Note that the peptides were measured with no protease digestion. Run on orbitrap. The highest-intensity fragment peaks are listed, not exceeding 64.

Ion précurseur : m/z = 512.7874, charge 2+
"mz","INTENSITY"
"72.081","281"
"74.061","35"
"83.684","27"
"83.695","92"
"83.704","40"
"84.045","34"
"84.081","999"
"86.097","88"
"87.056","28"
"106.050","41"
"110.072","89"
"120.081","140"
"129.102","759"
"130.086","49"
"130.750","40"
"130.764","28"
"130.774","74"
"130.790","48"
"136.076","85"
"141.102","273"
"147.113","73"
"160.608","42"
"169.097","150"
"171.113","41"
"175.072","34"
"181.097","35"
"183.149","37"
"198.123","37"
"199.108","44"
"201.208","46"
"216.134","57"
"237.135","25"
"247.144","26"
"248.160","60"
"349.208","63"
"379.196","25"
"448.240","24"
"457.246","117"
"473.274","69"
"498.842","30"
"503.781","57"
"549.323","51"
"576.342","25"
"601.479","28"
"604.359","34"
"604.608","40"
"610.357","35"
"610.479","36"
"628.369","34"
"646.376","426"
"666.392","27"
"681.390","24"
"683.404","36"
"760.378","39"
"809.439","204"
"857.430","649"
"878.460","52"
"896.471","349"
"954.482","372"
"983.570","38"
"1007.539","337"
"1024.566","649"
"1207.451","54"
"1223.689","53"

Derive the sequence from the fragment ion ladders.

The 2+ precursor at m/z 512.7874 corresponds to a neutral mass of 1023.560 Da.

With water plus a proton (19.018) as the starting point, the y ladder from the C-terminus reads:
y1 147.113: +128.095 = K
y2 248.160: +101.047 = T
y3 349.208: +101.048 = T
y5 549.323: +200.115 = possibly L/I + S, or T + V (order not shown)
y6 646.376: +97.053 = P
y7 809.439: +163.063 = Y
y8 896.471: +87.032 = S
Subtracting the last y ion from MH+: 128.10 = K

In the b series, reading runs from the N-terminus and begins at a proton (1.007):
b2 216.134: +215.127 = possibly K + S (order not shown)
b3 379.196: +163.062 = Y
b(n) 878.460: +499.264 = an unresolved gap
Going from the last b ion to the whole peptide (MH+ minus water): 128.10 = K

The steps fix KSYP[gap 200.115]TTK, where a mass stands for residues that they leave open.

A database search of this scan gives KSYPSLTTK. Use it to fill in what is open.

The gap of 200.115 is SL, calculated 200.116.
Its calculated mass is 1023.560 Da, and the precursor gives 1023.560.

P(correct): 99%
Assigned peaks: 74.061 -> imm T; 84.081 -> imm K-17; 86.097 -> imm L/I; 129.102 -> y1-18; 130.086 -> y1-17; 136.076 -> imm Y; 147.113 -> y1; 198.123 -> b2-18; 199.108 -> b2-17; 216.134 -> b2; 248.160 -> y2; 349.208 -> y3; 379.196 -> b3; 503.781 -> prec-18^2; 549.323 -> y5; 628.369 -> y6-18; 646.376 -> y6; 809.439 -> y7; 878.460 -> b8; 896.471 -> y8; 1024.566 -> prec